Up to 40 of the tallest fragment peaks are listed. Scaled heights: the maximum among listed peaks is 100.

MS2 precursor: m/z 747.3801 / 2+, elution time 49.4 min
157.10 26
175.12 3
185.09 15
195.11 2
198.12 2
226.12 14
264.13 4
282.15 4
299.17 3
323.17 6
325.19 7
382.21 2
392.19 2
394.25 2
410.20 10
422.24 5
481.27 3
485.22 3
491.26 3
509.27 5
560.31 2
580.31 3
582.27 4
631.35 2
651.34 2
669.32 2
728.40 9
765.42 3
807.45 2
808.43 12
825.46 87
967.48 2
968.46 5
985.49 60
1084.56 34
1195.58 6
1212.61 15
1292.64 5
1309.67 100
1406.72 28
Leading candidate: SPPQVC(+57.02)PPASQVAR
Conf.: near certain, 99%
Elemental formula: C63H104N20O20S
Theoretical neutral mass: 1492.7456 Da
Explained intensity: 98%
Bonds covered: 9 of 13
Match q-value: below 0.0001
Protein: Uncharacterized protein (g.33576, A0A1B6GL70)
Protein positions: 270-283
Stretches of unproven order: A9-A13
Labelled peaks:
157.10 a2
175.12 y1
185.09 b2
195.11 PP internal
198.12 PQ-CO internal
226.12 PQ internal
264.13 b3-H2O
282.15 b3
299.17 QVA internal
323.17 PPQ internal
325.19 PQV internal
382.21 a4
392.19 b4-H2O
410.20 b4
422.24 PPQV internal
481.27 a5
485.22 PQVC(+57.02) internal
491.26 b5-H2O
509.27 b5
580.31 PPASQV internal
582.27 PPQVC(+57.02) internal
631.35 y6
728.40 y7
807.45 y8-H2O
808.43 y8-NH3
825.46 y8
967.48 y9-H2O
968.46 y9-NH3
985.49 y9
1084.56 y10
1195.58 y11-NH3
1212.61 y11
1292.64 y12-NH3
1309.67 y12
1406.72 y13

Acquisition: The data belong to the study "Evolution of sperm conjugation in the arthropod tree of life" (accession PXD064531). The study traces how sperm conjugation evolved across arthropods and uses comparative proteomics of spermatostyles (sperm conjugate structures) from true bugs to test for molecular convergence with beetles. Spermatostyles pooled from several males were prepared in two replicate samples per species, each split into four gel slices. Sample details: organism: Cuerna striata; material: spermatostyles (pooled from several males); extract: SDS-PAGE gel slice, in-gel tryptic digest; fraction: gel slice 2. Cleavage enzyme: trypsin. Instrument = Orbitrap Fusion Lumos.